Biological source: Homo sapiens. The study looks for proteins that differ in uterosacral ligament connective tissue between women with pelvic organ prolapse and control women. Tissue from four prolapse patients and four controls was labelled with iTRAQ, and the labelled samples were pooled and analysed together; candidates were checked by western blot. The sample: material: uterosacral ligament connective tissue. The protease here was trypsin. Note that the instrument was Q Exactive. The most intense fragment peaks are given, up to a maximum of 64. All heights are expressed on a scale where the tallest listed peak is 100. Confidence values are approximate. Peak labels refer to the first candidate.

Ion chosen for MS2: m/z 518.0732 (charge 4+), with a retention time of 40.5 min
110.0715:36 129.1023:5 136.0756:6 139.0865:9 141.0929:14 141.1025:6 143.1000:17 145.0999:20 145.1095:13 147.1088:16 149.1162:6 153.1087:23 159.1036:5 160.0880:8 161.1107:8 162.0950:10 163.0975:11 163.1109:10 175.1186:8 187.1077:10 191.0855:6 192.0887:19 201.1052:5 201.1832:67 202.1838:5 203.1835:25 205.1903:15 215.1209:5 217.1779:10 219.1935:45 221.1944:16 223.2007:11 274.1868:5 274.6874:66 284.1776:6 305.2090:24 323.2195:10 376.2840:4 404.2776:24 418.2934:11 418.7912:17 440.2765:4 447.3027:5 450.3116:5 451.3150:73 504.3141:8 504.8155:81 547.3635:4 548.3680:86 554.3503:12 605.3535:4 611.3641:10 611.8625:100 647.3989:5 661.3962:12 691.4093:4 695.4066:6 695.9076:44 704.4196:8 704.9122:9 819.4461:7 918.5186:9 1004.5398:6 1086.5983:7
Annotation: {"b6^2": 611.8625, "y2": 548.3680, "b4^2": 504.8155, "y1": 451.3150, "y2^2": 274.6874, "b8-H2O^2": 695.9076, "b1": 404.2776, "intact tag": 305.2090, "b2^2": 418.7912, "b7^2": 661.3962, "b5^2": 554.3503, "internal-VS": 187.1077, "b8^2": 704.9122, "internal-K[iTRAQ8plex]GDV": 704.4196, "b3^2": 447.3027, "a1": 376.2840, "internal-K[iTRAQ8plex]GD": 605.3535}
Leading candidate: [iTRAQ8plex]-VK[iTRAQ8plex]GDVDVSLPK[iTRAQ8plex]
Reliability: 99%
Modifications: an iTRAQ 8-plex tag on the N-terminus, an iTRAQ 8-plex tag on K2 and an iTRAQ 8-plex tag on K11 | Formula: C72[13C]21H161N22[15N]3O26 | Calculated monoisotopic mass: 2068.2660 Da | Share of listed intensity explained: 50% | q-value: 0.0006 | Protein: Neuroblast differentiation-associated protein AHNAK (AHNAK, Q09666)